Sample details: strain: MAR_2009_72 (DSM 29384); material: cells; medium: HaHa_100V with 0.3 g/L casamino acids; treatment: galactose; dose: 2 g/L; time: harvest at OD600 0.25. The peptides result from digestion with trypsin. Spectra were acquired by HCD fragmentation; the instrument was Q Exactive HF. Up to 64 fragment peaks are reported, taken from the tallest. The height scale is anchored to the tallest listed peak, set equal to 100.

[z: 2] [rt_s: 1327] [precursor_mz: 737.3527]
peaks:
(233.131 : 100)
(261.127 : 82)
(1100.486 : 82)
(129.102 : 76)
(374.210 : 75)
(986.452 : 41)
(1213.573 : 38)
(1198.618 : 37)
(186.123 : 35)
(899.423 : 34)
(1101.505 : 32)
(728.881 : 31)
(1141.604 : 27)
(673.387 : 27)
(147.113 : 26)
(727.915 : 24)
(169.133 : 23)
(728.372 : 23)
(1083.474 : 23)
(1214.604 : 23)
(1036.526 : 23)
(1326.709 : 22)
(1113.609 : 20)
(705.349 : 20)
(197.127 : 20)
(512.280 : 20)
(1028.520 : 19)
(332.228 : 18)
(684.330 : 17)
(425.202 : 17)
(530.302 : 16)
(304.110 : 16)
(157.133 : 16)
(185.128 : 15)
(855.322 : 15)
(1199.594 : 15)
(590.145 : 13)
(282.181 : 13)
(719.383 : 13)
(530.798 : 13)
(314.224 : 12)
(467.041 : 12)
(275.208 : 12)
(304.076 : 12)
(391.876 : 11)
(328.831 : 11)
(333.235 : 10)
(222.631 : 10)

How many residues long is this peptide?
Length: 14 residues.

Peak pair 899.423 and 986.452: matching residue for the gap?
Gap of 87.029 observed, consistent with residue mass 87.032 for serine (S).

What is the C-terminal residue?
Lysine, written K.

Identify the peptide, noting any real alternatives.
{"M[Oxidation]LINSGSAGDHEVK": "99%"}

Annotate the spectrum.
129.102 = y1-H2O, 147.113 = y1, 197.127 = b2-CH4SO, 233.131 = a2, 261.127 = b2, 374.210 = b3, 512.280 = y4, 684.330 = y6, 705.349 = precursor-CH4SO(2+), 899.423 = y9, 986.452 = y10, 1083.474 = y11-NH3, 1100.486 = y11, 1213.573 = y12